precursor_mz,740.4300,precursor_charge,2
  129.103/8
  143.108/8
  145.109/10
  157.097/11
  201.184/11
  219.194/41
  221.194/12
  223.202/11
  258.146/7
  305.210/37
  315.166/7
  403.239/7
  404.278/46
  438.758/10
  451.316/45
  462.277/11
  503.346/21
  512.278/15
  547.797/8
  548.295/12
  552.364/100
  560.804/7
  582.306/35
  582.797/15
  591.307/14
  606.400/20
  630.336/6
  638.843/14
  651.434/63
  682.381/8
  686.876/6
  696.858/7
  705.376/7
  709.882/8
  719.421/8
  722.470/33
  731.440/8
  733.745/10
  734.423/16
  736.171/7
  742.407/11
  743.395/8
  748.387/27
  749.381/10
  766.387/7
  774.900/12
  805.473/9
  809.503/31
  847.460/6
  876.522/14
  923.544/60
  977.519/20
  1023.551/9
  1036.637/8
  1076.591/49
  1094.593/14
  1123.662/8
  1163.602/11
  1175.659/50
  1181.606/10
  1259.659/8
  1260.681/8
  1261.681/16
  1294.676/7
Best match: [iTRAQ8plex]-VVSFYEK[iTRAQ8plex]
Match confidence: fairly confident
Modifications: an iTRAQ 8-plex tag on the N-terminus and an iTRAQ 8-plex tag on K7; Chemical formula: C56[13C]14H110N14[15N]2O18; Monoisotopic mass: 1478.8594 Da; Matched intensity: 19%; Bond coverage: 3 of 6; Protein's organism: Phaeodactylum tricornutum; Residues whose order the peaks leave open: S3-E6
Peak identities:
  129.103/8 (n/a)
  143.108/8 (n/a)
  145.109/10 (n/a)
  157.097/11 (n/a)
  201.184/11 (n/a)
  219.194/41 (n/a)
  221.194/12 (n/a)
  223.202/11 (n/a)
  258.146/7 (n/a)
  305.210/37 (intact tag)
  315.166/7 (n/a)
  403.239/7 (n/a)
  404.278/46 (b1)
  438.758/10 (n/a)
  451.316/45 (y1)
  462.277/11 (n/a)
  503.346/21 (b2)
  512.278/15 (n/a)
  547.797/8 (n/a)
  548.295/12 (n/a)
  552.364/100 (n/a)
  560.804/7 (n/a)
  582.306/35 (n/a)
  582.797/15 (n/a)
  591.307/14 (n/a)
  606.400/20 (n/a)
  630.336/6 (n/a)
  638.843/14 (n/a)
  651.434/63 (n/a)
  682.381/8 (n/a)
  686.876/6 (n/a)
  696.858/7 (n/a)
  705.376/7 (n/a)
  709.882/8 (n/a)
  719.421/8 (n/a)
  722.470/33 (n/a)
  731.440/8 (n/a)
  733.745/10 (n/a)
  734.423/16 (n/a)
  736.171/7 (n/a)
  742.407/11 (n/a)
  743.395/8 (n/a)
  748.387/27 (n/a)
  749.381/10 (n/a)
  766.387/7 (n/a)
  774.900/12 (n/a)
  805.473/9 (n/a)
  809.503/31 (n/a)
  847.460/6 (n/a)
  876.522/14 (n/a)
  923.544/60 (n/a)
  977.519/20 (y5)
  1023.551/9 (n/a)
  1036.637/8 (n/a)
  1076.591/49 (y6)
  1094.593/14 (n/a)
  1123.662/8 (n/a)
  1163.602/11 (n/a)
  1175.659/50 (n/a)
  1181.606/10 (n/a)
  1259.659/8 (n/a)
  1260.681/8 (n/a)
  1261.681/16 (n/a)
  1294.676/7 (n/a)

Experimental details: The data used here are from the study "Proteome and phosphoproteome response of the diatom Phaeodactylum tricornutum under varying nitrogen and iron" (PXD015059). In terms of species, the sample is from Phaeodactylum tricornutum. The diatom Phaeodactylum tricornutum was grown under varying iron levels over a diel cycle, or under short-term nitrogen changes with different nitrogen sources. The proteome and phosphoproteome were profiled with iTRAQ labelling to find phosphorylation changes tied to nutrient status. Proteins were proteolysed with trypsin. Note that the instrument was LTQ Orbitrap Velos.